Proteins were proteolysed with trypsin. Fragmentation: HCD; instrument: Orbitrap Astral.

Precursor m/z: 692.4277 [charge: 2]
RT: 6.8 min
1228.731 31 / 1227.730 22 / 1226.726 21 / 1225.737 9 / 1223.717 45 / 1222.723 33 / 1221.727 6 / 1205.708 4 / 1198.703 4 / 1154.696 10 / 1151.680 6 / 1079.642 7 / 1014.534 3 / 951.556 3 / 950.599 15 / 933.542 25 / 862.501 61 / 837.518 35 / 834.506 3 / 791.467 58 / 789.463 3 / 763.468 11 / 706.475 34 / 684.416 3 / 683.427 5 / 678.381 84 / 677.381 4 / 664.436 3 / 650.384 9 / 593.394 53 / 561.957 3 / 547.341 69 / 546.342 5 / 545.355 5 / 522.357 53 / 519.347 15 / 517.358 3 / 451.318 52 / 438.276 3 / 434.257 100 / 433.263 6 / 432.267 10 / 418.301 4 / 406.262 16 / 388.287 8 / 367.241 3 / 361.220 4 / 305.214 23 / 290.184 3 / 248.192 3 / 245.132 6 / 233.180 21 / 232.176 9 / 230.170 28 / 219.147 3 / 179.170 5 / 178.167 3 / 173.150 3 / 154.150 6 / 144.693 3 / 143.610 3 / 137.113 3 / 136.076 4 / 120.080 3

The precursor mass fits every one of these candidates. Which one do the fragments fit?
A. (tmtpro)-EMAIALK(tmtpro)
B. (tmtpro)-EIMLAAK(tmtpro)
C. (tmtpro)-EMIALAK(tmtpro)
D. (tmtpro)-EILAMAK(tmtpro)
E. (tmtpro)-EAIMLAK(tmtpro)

Option: B; peptide: (tmtpro)-EIMLAAK(tmtpro). b and y ions matched: 4 for A, 12 for B, 8 for C, 8 for D and 6 for E.

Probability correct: 99%
Annotated peaks: 245.132 -> int IM, 305.214 -> intact tag, 406.262 -> a1, 434.257 -> b1, 451.318 -> y1, 519.347 -> a2, 522.357 -> y2, 547.341 -> b2, 593.394 -> y3, 650.384 -> a3, 678.381 -> b3, 683.427 -> p-H2O^2, 706.475 -> y4, 763.468 -> a4, 791.467 -> b4, 834.506 -> a5, 837.518 -> y5, 862.501 -> b5, 933.542 -> b6, 950.599 -> y6